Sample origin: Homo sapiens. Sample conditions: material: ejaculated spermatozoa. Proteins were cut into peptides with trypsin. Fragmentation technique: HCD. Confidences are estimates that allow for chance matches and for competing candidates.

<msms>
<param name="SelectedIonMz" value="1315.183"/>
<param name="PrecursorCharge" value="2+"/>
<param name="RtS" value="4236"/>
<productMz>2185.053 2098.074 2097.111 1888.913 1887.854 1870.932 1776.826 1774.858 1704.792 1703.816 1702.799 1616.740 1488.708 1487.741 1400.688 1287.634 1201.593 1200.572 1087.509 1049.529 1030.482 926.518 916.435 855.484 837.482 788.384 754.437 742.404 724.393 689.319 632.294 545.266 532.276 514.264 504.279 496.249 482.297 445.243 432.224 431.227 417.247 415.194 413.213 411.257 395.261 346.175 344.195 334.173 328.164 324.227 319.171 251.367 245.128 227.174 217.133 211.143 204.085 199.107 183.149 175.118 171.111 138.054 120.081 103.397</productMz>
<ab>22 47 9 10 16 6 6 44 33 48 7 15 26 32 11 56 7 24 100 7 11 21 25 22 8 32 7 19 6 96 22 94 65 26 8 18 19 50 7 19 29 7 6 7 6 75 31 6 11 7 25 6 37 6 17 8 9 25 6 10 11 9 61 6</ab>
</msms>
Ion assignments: 120.081 -> immonium F | 171.111 -> a2 | 175.118 -> y1 | 183.149 -> internal PL-CO | 199.107 -> b2 | 211.143 -> internal PL | 217.133 -> internal PF-CO | 227.174 -> internal LL | 245.128 -> internal PF | 319.171 -> y3 | 324.227 -> internal PLL | 328.164 -> b3-H2O | 334.173 -> internal FVS | 344.195 -> internal PFV | 346.175 -> b3 | 395.261 -> internal PLLA | 411.257 -> internal SPLL | 413.213 -> internal IGNQ | 417.247 -> a4 | 431.227 -> internal PFVS | 445.243 -> b4 | 482.297 -> internal PLLAS | 504.279 -> a5 | 514.264 -> b5-H2O | 532.276 -> b5 | 545.266 -> y5 | 632.294 -> y6 | 689.319 -> y7 | 724.393 -> b7-H2O | 742.404 -> b7 | 788.384 -> y8 | 837.482 -> b8-H2O | 855.484 -> b8 | 916.435 -> y9 | 926.518 -> b9 | 1030.482 -> y10 | 1049.529 -> y21^2+ | 1087.509 -> y11 | 1287.634 -> y13 | 1400.688 -> y14 | 1487.741 -> y15 | 1703.816 -> y17 | 1774.858 -> y18 | 1870.932 -> y19-NH3 | 2098.074 -> y21
First choice: TPFVSPLLASQ[Deamidated]SLSIGNQVGSPESGR (99%)
Modifications: deamidation on Q11 | Chemical formula: C114H185N31O40 | Theoretical neutral mass: 2628.3395 Da | Matched intensity: 84% | Protein: Acrosin-binding protein (ACRBP, Q8NEB7) | Order not fixed by the main ion series: T1-P2, P6-L7, S10-Q11, S14-I15, P22-E23, S24-G25